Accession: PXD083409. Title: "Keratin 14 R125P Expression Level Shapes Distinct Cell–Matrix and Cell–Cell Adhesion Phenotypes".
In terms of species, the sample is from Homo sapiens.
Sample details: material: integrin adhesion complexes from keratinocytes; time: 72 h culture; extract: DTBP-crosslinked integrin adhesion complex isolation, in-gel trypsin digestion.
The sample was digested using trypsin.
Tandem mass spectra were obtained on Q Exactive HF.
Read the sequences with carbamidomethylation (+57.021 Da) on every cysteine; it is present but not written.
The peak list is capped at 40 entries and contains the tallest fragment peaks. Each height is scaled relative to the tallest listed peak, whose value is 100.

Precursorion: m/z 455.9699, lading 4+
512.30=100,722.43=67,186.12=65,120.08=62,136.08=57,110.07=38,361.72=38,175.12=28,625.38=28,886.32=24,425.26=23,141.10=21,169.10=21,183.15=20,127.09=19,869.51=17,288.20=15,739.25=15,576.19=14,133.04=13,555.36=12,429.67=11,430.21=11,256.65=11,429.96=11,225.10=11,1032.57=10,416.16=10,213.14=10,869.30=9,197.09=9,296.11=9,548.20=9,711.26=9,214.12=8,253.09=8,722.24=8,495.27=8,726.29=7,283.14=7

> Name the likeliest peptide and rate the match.
NVCYDHYFPISHIR
Reliability: confident, 99%

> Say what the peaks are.
* 110.07 = imm H
* 120.08 = imm F
* 133.04 = imm C(cam)
* 136.08 = imm Y
* 175.12 = y1
* 186.12 = a2
* 197.09 = b2-NH3
* 213.14 = y3(2+)
* 214.12 = b2
* 225.10 = int SH
* 253.09 = int DH
* 256.65 = y4(2+)
* 288.20 = y2
* 361.72 = y6(2+)
* 416.16 = int YDH
* 425.26 = y3
* 495.27 = y4-NH3
* 512.30 = y4
* 576.19 = int CYDH
* 625.38 = y5
* 722.43 = y6
* 869.51 = y7
* 1032.57 = y8

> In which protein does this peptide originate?
Gap junction beta-2 protein (GJB2, P29033), residues 62 to 75.

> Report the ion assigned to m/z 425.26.
The signal at m/z 425.26 is annotated y3: the last 3 residues (HIR), charge 1+.

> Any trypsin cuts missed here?
There are none.